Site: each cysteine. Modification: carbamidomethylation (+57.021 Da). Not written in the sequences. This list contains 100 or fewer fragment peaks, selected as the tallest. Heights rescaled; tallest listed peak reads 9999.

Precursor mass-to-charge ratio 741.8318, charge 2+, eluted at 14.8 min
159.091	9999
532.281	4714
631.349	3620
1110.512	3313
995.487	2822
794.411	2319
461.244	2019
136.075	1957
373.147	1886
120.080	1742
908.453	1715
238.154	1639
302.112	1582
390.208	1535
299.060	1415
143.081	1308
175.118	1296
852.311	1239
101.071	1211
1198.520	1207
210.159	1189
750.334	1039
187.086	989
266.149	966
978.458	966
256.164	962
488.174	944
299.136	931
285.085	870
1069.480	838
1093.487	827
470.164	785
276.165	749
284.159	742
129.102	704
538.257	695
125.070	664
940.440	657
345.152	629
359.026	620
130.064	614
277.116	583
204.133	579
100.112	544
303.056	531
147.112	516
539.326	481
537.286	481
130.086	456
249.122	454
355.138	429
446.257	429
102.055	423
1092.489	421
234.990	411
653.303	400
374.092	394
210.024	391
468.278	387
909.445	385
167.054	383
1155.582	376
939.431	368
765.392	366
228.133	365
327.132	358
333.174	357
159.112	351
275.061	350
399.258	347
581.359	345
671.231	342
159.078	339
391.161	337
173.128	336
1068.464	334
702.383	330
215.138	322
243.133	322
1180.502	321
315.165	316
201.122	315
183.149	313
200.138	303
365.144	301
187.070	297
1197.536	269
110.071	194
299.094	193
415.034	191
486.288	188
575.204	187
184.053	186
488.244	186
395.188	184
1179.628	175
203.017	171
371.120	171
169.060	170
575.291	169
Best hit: (+27.99)-SAWDSNYVAANTR [75%]; or S(+27.99)AWDSNYVAANTR [15%]
The fragments leave the site open.
Organism: Dictyostelium discoideum
Neutral mass: 1481.649 Da
Labelled peaks for the leading candidate:
136.075	Imm-Y
143.081	internal AA
159.078	a2
159.091	Imm-W
169.060	b2-H2O
175.118	y1
187.070	b2
276.165	y2
302.112	internal WD
345.152	a3
355.138	b3-H2O
365.144	internal SNY
373.147	b3
390.208	y3
461.244	y4
470.164	b4-H2O
488.174	b4
532.281	y5
575.204	b5
631.349	y6
794.411	y7
852.311	b7
908.453	y8
978.458	y9-NH3
995.487	y9
1093.487	y10-NH3
1110.512	y10

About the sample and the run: The study's record names Dictyostelium discoideum and Salmonella enterica subsp. enterica serovar Typhimurium str. 14028S. Experimental condition: fraction: gel slice 5. Digestion: trypsin. Instrument used: Q Exactive. Fragmentation used: HCD.